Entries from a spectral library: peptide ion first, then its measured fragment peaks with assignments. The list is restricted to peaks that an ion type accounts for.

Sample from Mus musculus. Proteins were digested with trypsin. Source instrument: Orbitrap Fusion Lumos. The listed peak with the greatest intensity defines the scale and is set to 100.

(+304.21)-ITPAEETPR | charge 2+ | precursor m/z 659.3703
112.087 9 immonium R-NH3
158.092 23 y1-NH3+
175.119 100 y1+
255.145 93 y2-NH3+
270.145 16 internal TPA
272.172 62 y2+
298.140 46 internal PAE
305.215 63 whole tag
356.193 12 y3-NH3+
373.219 52 y3+
390.304 56 a1+
399.188 36 internal TPAE
418.299 93 b1+
427.182 42 internal PAEE
484.252 11 y4-H2O+
501.336 17 b2-H2O+
502.262 50 y4+
519.346 86 b2+
528.231 48 internal PAEET
687.436 13 b4+
799.394 27 y7+
816.479 11 b5+
Certainty: 0.99